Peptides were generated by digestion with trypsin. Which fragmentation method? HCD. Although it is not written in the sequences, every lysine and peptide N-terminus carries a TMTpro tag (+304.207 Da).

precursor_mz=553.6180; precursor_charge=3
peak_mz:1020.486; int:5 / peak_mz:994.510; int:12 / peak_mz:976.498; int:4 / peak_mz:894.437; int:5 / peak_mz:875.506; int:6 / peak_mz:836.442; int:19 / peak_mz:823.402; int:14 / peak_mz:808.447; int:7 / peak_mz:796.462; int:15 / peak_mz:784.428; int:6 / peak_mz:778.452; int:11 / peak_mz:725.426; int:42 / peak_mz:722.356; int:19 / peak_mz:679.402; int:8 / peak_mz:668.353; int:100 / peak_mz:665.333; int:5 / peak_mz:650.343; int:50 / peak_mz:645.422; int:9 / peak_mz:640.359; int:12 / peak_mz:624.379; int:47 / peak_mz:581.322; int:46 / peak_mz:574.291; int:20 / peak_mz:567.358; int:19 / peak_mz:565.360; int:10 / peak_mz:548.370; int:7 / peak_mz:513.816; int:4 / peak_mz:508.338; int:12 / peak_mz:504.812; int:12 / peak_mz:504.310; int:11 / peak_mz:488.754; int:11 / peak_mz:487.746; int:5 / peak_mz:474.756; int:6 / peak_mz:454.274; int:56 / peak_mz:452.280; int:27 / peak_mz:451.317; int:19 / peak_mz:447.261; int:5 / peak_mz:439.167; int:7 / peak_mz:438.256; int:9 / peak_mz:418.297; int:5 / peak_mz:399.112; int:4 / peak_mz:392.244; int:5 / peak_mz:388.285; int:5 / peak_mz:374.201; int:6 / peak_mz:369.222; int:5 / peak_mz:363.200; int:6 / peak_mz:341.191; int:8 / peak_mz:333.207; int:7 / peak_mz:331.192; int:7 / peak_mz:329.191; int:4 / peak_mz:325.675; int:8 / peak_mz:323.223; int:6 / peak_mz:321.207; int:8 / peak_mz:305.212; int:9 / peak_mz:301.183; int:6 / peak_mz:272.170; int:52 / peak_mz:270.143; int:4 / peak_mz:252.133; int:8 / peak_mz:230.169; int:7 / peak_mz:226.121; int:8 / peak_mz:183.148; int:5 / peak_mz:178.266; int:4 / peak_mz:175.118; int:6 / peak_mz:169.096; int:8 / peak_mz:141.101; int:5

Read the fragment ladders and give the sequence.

The precursor m/z of 553.6180 at charge 3+ translates to a neutral mass of 1657.832 Da.

Starting from water plus a proton (19.018), the y series reads from the C-terminus:
y1 175.118: +156.100 = R
y2 272.170: +97.052 = P
y3 439.167: +166.997 = S(+79.97)
y5 665.333: +226.166 = maybe L/I + L/I
y6 722.356: +57.023 = G
y7 823.402: +101.046 = T
y8 894.437: +71.035 = A
From the last y ion to the whole peptide (MH+): 764.40 = a stretch of undetermined residues

With a proton (1.007) as the starting point, the b ladder from the N-terminus reads:
b1 452.280: +451.273 = F with the terminal +304.21
b2 581.322: +129.042 = E
b3 668.353: +87.031 = S
b5 836.442: +168.089 = a gap (could be A + P, in either order)
b7 994.510: +158.068 = a gap (could be A + S, or G + T, in either order)

Given the precursor mass, the b ion at 668.353 and the y ion at 894.437 break bonds that are 97.06 apart: P

Putting the steps together: FESPATG[226.166 Da]S[+79.9663]PR. This is not a full sequence.

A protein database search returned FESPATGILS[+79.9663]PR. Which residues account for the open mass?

The gap of 226.166 is IL, calculated 226.168.
Whole peptide: calculated 1657.840 Da, measured 1657.832.

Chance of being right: 99%
Peak annotations: 141.10 is internal-PA-CO; 169.10 is internal-PA; 175.12 is y1+; 252.13 is internal-PAT-H2O; 270.14 is internal-PAT; 272.17 is y2+; 305.21 is tag ion; 341.19 is y3-H3PO4+; 439.17 is y3+; 447.26 is y9-H3PO4++; 452.28 is b1+; 454.27 is y4-H3PO4+; 567.36 is y5-H3PO4+; 581.32 is b2+; 624.38 is y6-H3PO4+; 640.36 is a3+; 650.34 is b3-H2O+; 665.33 is y5+; 668.35 is b3+; 722.36 is y6+; 725.43 is y7-H3PO4+; 796.46 is y8-H3PO4+; 808.45 is a5+; 823.40 is y7+; 836.44 is b5+; 894.44 is y8+; 976.50 is b7-H2O+; 994.51 is b7+